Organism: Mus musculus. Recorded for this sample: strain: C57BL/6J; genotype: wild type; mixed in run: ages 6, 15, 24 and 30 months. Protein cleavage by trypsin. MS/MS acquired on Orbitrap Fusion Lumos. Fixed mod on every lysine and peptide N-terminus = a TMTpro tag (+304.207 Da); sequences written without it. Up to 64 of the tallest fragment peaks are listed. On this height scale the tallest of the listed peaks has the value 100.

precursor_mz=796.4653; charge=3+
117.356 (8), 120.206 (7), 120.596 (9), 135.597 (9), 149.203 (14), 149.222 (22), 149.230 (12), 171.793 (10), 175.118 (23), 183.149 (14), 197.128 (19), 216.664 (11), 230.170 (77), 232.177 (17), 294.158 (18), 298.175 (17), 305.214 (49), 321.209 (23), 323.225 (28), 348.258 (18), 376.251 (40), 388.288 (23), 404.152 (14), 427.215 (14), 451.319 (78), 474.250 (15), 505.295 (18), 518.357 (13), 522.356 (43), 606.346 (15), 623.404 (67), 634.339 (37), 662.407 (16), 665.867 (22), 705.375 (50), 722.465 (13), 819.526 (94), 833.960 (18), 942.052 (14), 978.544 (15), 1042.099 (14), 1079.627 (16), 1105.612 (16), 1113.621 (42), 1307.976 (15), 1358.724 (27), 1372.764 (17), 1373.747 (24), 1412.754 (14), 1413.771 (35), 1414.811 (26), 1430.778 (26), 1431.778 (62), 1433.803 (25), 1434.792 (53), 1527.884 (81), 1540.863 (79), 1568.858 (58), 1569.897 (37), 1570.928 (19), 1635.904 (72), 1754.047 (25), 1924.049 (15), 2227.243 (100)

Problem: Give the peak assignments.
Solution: y5 at 819.526, a12 at 1540.863, y1 at 451.319, y3 at 623.404, b12 at 1568.858, b4 at 705.375, intact tag at 305.214, y2 at 522.356, b1 at 376.251, b3 at 634.339, b10 at 1358.724, y14 at 1754.047, b2 at 505.295, a1 at 348.258, int. PVT at 298.175, a3 at 606.346, y15++ at 942.052

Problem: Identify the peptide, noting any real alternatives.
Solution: AEEALPGRTEPIPVTAK
Assignment confidence: 99%

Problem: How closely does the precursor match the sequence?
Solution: The calculated value is m/z 796.4645, and the resulting error is +1.0 ppm.

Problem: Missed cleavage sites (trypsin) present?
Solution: 1 altogether: after R8.

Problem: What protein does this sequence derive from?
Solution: Mitochondrial peptide methionine sulfoxide reductase (Msra, Q9D6Y7), residues 31 to 47.